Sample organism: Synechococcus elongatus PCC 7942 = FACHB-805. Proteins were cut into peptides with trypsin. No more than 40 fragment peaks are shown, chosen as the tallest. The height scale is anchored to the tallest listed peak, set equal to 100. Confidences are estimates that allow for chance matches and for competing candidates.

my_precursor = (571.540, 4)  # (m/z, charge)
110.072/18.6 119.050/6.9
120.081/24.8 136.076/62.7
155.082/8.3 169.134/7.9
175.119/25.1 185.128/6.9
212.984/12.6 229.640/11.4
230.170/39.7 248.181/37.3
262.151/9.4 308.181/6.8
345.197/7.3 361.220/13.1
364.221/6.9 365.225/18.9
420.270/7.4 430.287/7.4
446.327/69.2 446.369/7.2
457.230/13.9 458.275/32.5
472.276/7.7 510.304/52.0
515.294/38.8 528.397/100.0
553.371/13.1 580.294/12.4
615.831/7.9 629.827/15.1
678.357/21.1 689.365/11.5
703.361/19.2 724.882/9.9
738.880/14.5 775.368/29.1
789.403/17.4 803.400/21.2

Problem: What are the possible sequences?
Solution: [TMT6plex]-ATEEDVREVFAEYGPVSR
ID confidence: 99%
Lower-ranked matches: -

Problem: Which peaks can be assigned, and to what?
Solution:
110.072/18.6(?) 119.050/6.9(?)
120.081/24.8(F immonium) 136.076/62.7(Y immonium)
155.082/8.3(int(GP)) 169.134/7.9(?)
175.119/25.1(y1) 185.128/6.9(?)
212.984/12.6(?) 229.640/11.4(y4^2)
230.170/39.7(cleaved tag) 248.181/37.3(?)
262.151/9.4(y2) 308.181/6.8(?)
345.197/7.3(?) 361.220/13.1(y3)
364.221/6.9(?) 365.225/18.9(?)
420.270/7.4(?) 430.287/7.4(?)
446.327/69.2(?) 446.369/7.2(?)
457.230/13.9(?) 458.275/32.5(y4)
472.276/7.7(?) 510.304/52.0(?)
515.294/38.8(y5) 528.397/100.0(?)
553.371/13.1(?) 580.294/12.4(b8^2)
615.831/7.9(?) 629.827/15.1(b9^2)
678.357/21.1(y6) 689.365/11.5(?)
703.361/19.2(b10^2) 724.882/9.9(?)
738.880/14.5(b11^2) 775.368/29.1(b5)
789.403/17.4(?) 803.400/21.2(b12^2)

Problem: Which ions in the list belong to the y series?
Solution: y1, y2, y3, y4, y5 and y6.